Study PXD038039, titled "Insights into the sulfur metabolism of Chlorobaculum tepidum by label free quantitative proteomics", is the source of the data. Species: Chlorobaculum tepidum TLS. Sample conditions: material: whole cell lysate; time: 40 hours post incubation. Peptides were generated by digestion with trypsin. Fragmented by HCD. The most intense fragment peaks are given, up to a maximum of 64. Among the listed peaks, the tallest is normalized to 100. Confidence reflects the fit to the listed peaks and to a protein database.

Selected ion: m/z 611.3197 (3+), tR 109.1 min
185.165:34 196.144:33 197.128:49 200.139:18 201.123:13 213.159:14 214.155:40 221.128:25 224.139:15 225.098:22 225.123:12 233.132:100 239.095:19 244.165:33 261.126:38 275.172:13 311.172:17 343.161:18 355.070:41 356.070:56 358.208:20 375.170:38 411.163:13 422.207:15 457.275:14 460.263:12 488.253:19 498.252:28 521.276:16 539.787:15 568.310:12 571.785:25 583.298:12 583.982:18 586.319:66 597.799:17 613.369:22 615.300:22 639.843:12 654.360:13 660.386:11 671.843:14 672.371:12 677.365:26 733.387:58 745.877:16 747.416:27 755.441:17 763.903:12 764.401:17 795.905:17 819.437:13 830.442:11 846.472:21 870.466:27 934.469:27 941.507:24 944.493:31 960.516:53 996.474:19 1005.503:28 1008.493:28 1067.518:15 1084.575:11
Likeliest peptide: QLTFISHADAAGVVM[Oxidation]GAK [almost certain, 99%]
Intensity explained: 46%; Bonds covered: 11 of 17; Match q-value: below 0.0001; Protein match: Phosphate acetyl/butyryltransferase family protein (CT1085, Q8KDG5); Position in protein: 281-298; Stretches of unproven order: Q1-L2, T3-F4, G12-V13, G16-K18
Matched peaks: y2-H2O+ at 200.14 | y2-NH3+ at 201.12 | a2+ at 214.16 | b2-H2O+ at 224.14 | b2-NH3+ at 225.12 | y3+ at 275.17 | y4-CH4SO+ at 358.21 | internal VM[Oxidation]GA at 375.17 | internal SHAD at 411.16 | y4+ at 422.21 | y5-CH4SO+ at 457.28 | b9-H2O++ at 498.25 | y5+ at 521.28 | y12-CH4SO++ at 539.79 | y12++ at 571.79 | y13-CH4SO++ at 583.30 | b5-NH3+ at 586.32 | b12-H2O++ at 597.80 | y7-CH4SO+ at 613.37 | y13++ at 615.30 | y14-CH4SO++ at 639.84 | y14++ at 671.84 | b6-H2O+ at 672.37 | y7+ at 677.37 | y9-CH4SO+ at 755.44 | y16-CH4SO++ at 763.90 | y16-CH4SO++ iso1 at 764.40 | y16++ at 795.91 | y9+ at 819.44 | y10-CH4SO+ at 870.47 | y10+ at 934.47 | y11-CH4SO+ at 941.51 | b9-NH3+ at 996.47 | y11+ at 1005.50 | b10-NH3+ at 1067.52